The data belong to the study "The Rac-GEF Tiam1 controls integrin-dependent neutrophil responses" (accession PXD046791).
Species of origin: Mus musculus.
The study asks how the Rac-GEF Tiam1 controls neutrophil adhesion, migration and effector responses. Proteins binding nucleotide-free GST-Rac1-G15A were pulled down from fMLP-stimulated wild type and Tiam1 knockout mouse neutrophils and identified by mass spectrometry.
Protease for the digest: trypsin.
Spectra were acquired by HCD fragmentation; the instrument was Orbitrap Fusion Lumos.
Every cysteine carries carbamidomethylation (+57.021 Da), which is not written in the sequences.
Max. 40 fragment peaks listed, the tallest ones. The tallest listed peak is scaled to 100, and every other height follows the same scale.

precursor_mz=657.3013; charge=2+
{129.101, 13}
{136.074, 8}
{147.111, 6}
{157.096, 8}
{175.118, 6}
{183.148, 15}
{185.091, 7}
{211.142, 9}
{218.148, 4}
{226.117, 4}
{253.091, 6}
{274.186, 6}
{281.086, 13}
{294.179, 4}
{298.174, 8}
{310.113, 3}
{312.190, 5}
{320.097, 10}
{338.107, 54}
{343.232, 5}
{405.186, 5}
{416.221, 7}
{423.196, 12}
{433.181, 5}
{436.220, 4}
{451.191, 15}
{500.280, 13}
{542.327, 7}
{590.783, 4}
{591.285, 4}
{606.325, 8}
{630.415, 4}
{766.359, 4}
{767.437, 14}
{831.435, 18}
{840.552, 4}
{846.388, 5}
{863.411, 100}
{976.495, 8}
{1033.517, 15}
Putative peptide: (fo)-DHGLPGYNAWR
Match confidence: 85%
Could also be: anything else [15%]
Mods: formylation on the N-terminus
Backbone bonds with an ion: 5 of 10
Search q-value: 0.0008
Residues the ladder does not order: D1-H2, G6-W10
Annotated peaks: 136.074 (immonium Y), 175.118 (y_1), 183.148 (internal LP-CO), 211.142 (internal LP), 253.091 (a_2), 281.086 (b_2), 310.113 (a_3), 320.097 (b_3-H2O), 338.107 (b_3), 423.196 (a_4), 433.181 (b_4-H2O), 451.191 (b_4), 766.359 (y_6), 846.388 (y_7-NH3), 863.411 (y_7), 976.495 (y_8), 1033.517 (y_9)